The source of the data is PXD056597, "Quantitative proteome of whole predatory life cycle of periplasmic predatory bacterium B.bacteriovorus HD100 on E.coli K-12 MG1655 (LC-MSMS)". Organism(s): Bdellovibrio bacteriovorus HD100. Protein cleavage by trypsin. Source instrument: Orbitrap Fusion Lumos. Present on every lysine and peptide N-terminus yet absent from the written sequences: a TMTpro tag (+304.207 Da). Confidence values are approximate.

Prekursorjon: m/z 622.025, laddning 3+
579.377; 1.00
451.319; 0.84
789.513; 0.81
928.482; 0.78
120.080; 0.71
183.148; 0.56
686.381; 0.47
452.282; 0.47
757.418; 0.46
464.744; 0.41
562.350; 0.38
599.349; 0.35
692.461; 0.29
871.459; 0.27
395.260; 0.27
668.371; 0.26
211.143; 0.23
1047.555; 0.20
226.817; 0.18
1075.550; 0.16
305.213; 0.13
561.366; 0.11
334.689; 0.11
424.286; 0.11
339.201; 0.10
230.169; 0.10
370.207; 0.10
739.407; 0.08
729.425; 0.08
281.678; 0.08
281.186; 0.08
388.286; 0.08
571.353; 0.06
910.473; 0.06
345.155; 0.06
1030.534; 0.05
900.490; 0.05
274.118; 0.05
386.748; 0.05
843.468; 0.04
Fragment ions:
  451.319 y1+ +K
  579.377 y2+ +Q
  692.461 y3+ +I
  789.513 y4+ +P
  395.260 y4++
  452.282 b1+ +F
  599.349 b2+ +F
  686.381 b3+ +S
  757.418 b4+ +A
  871.459 b5+ +N
  928.482 b6+ +G
  1075.550 b7+ +F
  561.366 y2-H2O+
  562.350 y2-NH3+
  281.678 y2-NH3++
  386.748 y4-NH3++
  668.371 b3-H2O+
  739.407 b4-H2O+
  910.473 b6-H2O+
  424.286 a1+
  571.353 a2+
  729.425 a4+
  843.468 a5+
  900.490 a6+
  1047.555 a7+
  183.148 int. PI-CO
  211.143 int. PI
  339.201 int. PIQ
  120.080 imm(F)
  305.213 intact tag
Suggested sequence: FFSANGFPIQK
Assignment confidence: 99%
Alternatives: none close
Mods: only the fixed ones
Elemental formula: C77[13C]14H136N16[15N]4O21
Matched intensity: 89%
Cleavages seen: 10 of 10
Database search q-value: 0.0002
Precursor neutral mass: 1863.053 Da
Stretches of unproven order: none